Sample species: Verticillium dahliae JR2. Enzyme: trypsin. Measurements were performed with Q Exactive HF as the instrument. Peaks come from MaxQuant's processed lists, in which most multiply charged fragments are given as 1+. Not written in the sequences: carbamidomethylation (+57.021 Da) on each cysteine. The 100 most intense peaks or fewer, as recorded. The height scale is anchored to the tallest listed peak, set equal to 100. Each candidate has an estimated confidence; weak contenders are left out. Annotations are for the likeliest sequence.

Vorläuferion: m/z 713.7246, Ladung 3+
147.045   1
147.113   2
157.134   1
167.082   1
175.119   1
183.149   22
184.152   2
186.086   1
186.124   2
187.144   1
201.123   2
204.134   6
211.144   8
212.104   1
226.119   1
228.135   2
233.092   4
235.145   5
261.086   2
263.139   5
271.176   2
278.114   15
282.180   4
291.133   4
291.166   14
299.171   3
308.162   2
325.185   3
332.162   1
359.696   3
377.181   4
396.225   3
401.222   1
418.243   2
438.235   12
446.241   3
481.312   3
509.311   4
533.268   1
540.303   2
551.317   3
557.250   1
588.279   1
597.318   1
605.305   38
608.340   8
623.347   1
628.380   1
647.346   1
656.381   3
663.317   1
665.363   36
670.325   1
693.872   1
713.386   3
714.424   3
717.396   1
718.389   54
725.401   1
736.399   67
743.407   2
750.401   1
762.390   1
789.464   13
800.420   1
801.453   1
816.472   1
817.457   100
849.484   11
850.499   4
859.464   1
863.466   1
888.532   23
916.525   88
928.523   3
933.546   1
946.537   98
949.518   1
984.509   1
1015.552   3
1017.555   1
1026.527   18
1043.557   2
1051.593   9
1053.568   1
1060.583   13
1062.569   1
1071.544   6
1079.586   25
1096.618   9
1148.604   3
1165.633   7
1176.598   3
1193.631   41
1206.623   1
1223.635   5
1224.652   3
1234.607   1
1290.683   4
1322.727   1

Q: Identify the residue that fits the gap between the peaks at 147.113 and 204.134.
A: The two peaks differ by 57.021; this matches glycine (G), residue mass 57.021.

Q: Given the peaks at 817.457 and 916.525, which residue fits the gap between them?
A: Measured gap 99.068 versus residue mass 99.068: a match to valine (V).

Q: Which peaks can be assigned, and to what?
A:
mz,ion
147.113,y1 +K
204.134,y2 +G
291.166,y3 +S
438.235,y4 +F
551.317,y5 +L
608.340,y6 +G
665.363,y7 +G
736.399,y8 +A
849.484,y9 +I
946.537,y10 +P
1060.583,y11 +N
1223.635,y12 +Y
605.305,b5
718.389,b6 +I
359.696,b6^2
817.457,b7 +V
916.525,b8 +V
1079.586,b9 +Y
540.303,b9^2
1193.631,b10 +N
597.318,b10^2
1290.683,b11 +P
186.124,y2-18
647.346,y7-18
928.523,y10-18
1043.557,y11-17
1206.623,y12-17
588.279,b5-17
1062.569,b9-17
1176.598,b10-17
693.872,b12-17^2
789.464,a7
888.532,a8
1051.593,a9
1165.633,a10
183.149,int PI-28
186.086,int AGG
211.144,int PI
212.104,int NP
228.135,int GGL
235.145,int VY-28
263.139,int VY
278.114,int YN
282.180,int PIA
299.171,int IAGG
325.185,int NPI
377.181,int VYN
396.225,int NPIA
509.311,int PIAGGL
184.152,int PI-28 iso1

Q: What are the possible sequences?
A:
* RYGLDIVVYNPIAGGLFSGK [99%]

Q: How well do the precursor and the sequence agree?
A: Calculated m/z: 713.7248; error: -0.2 ppm.

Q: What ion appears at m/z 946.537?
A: The identity of the m/z 946.537 peak is y10: the last 10 residues (PIAGGLFSGK), charge 1+.

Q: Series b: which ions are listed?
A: b5, b6, b7, b8, b9, b10 and b11.